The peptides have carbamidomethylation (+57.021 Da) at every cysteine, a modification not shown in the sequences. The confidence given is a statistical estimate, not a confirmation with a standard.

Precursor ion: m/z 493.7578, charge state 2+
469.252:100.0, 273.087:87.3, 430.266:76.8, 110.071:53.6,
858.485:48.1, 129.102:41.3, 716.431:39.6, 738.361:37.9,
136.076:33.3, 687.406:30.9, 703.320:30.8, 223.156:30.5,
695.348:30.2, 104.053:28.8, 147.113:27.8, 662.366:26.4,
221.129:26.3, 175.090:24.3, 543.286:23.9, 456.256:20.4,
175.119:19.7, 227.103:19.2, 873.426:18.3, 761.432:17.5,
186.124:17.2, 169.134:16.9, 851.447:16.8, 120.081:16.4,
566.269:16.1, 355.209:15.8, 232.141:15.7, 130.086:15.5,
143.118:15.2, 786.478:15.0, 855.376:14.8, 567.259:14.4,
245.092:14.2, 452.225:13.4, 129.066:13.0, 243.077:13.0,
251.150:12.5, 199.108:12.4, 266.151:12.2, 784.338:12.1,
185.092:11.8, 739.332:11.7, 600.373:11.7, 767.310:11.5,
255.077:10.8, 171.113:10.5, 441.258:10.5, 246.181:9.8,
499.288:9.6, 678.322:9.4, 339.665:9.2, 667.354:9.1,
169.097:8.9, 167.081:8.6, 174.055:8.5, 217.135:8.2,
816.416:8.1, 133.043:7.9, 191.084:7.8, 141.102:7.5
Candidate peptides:
#1 LGLCSPSPR 90%
Modified residues: only the fixed ones; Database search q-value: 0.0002
Annotated peaks: y6 at 703.320; y5 at 543.286; y4 at 456.256; y1 at 175.119; y8 at 873.426; a2 at 143.118; b2 at 171.113; imm(C(cam)) at 133.043

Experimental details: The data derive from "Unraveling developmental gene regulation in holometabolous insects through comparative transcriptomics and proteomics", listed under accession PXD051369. The biological material was derived from Bombyx mori. The peptides result from digestion with trypsin. Instrument: Orbitrap Exploris 480; fragmentation: HCD.